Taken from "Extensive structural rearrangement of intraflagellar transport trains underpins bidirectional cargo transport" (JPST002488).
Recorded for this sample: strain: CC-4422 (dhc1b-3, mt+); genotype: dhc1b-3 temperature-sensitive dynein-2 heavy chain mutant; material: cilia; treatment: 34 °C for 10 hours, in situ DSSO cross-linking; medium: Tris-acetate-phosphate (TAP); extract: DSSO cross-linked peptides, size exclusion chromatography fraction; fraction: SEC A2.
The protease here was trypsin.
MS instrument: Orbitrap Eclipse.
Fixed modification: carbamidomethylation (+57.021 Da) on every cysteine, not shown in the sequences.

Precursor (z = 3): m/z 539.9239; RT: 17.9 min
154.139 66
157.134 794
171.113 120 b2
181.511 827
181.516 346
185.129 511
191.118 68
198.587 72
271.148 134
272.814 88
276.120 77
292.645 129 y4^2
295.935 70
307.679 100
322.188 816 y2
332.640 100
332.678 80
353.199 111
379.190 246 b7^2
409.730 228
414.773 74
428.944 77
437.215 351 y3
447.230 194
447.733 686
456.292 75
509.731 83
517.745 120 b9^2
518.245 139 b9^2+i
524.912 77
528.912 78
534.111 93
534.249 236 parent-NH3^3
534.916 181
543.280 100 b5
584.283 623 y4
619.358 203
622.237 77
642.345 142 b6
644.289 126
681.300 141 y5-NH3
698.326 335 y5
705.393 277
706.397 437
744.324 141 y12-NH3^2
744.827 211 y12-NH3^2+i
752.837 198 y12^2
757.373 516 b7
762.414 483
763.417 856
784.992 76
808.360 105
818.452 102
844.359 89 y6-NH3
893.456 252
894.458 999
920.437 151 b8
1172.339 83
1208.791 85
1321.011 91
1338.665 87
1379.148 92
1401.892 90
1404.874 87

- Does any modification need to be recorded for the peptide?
  None to report.

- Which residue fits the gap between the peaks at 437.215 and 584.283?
  Between the peaks lies a gap of 147.068, matching phenylalanine (F), for which the residue mass is 147.068.

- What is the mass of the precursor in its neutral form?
  Take the m/z, subtract 1.00728, multiply what remains by 3, and you get 1616.750 Da.

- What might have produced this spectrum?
  LGDKEVDYNFDFR (confident)

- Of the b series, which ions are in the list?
  b2, b5, b6, b7, b8 and b9.

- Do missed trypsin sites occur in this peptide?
  1 skipped, after K4.